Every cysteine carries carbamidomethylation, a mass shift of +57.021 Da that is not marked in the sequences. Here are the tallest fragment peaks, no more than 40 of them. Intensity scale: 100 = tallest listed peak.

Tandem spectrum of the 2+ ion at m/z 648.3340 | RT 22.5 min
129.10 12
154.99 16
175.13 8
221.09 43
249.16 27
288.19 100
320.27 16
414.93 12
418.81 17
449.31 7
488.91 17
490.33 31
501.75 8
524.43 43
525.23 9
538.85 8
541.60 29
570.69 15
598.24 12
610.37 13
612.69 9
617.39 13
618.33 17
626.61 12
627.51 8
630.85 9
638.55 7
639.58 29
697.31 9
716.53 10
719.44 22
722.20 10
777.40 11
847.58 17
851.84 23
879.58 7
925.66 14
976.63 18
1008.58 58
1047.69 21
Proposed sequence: TFAEQTKSDLR [high, 99%]
Calculated monoisotopic mass: 1294.6517 Da; Precursor error: +1.3 ppm; Cleavages seen: 8 of 10; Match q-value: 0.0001; Observed mass: 1294.653 Da; Residues the ladder does not order: T1-F2, S8-D9
Interpreted peaks: 288.19 y2, 1008.58 b9, 524.43 y9 2+, 221.09 a2, 490.33 y4, 639.58 prec-H2O 2+, 249.16 b2, 719.44 y6, 1047.69 y9, 976.63 y8, 488.91 y8 2+, 847.58 y7, 618.33 y5, 320.27 b3, 175.13 y1, 449.31 b4

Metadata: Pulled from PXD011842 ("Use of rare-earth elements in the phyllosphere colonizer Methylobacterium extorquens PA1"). The sample was prepared from Methylorubrum extorquens PA1. Conditions of this sample: strain: PA1; material: bacterial cells. Proteolysis was carried out with trypsin. Spectra from Orbitrap Fusion, fragmentation method HCD. MS2 resolution: low (0.5 m/z tolerance).